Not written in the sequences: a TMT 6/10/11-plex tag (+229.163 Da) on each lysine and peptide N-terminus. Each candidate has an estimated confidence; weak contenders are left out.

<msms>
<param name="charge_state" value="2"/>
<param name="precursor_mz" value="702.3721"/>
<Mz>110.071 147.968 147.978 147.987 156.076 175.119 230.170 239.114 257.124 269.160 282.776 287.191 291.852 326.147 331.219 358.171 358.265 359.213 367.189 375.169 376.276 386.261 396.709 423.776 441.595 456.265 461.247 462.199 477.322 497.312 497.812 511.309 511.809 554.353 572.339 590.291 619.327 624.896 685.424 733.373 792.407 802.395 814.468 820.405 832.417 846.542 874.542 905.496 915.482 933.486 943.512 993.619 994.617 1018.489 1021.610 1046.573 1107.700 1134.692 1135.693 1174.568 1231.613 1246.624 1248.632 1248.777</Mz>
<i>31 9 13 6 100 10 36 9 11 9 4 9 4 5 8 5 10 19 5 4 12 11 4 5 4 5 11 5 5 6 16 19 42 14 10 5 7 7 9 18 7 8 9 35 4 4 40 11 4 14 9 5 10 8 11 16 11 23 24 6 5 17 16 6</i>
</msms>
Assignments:
  175.12 y1
  461.25 y4
  590.29 y5
  832.42 y7
  1018.49 y8
  287.19 b1
  386.26 b2
  572.34 b3
  685.42 b4
  814.47 b5
  943.51 b6
  358.27 a2
  230.17 cleaved tag
Likeliest peptide: GVWLEETGQR
Estimated confidence: fair, 70%
Observed mass: 1402.730 Da

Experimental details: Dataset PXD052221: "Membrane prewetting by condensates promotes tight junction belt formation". This one is from Canis lupus familiaris. Sample details: strain: MDCK-II. The proteins underwent trypsin digestion. Acquisition was done on Orbitrap Fusion Lumos.